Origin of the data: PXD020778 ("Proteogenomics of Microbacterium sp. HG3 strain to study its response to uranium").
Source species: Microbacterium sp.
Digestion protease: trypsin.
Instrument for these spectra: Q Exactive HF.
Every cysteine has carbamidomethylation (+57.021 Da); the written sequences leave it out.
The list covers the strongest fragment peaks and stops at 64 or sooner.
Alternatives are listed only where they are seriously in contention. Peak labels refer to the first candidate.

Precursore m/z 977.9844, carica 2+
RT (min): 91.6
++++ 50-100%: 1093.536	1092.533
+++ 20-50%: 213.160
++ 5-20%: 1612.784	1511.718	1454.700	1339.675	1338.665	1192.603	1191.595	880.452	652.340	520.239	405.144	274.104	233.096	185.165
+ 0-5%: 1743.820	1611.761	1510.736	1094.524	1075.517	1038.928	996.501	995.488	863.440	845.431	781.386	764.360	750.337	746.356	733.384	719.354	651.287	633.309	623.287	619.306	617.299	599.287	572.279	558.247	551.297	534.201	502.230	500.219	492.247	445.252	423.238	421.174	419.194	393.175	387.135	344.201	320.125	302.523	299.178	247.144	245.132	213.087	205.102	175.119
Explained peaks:
175.119: y1+ +R
423.238: y3+ +TF
551.297: y5+ +GA
652.340: y6+ +T
781.386: y7+ +E
880.452: y8+ +V
995.488: y9+ +D
1092.533: y10+ +P
1191.595: y11+ +V
1338.665: y12+ +F
1510.736: y14+ +GD
1611.761: y15+ +T
213.160: b2+ +VL
344.201: b3+ +M
445.252: b4+ +T
617.299: b6+ +GD
764.360: b7+ +F
863.440: b8+ +V
1075.517: b10+ +PD
599.287: b6-H2O+
746.356: b7-H2O+
845.431: b8-H2O+
185.165: a2+
205.102: internal-MT-CO
213.087: internal-PD
233.096: internal-MT
245.132: internal-LM
247.144: internal-FV
274.104: internal-TGD
320.125: internal-GDF
405.144: internal-MTGD
419.194: internal-GDFV
421.174: internal-TGDF
1093.536: y10+ M+1
1192.603: y11+ M+1
Top hit: VLMTGDFVPDVETGATFR (99%)
Elemental formula: C87H135N21O28S
Monoisotopic mass: 1953.9506 Da
Error: +1.9 ppm
Intensity explained: 80%
Cleavages seen: 13 of 17
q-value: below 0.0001
Residues the ladder does not order: V1-L2, G5-D6, G14-A15, T16-F17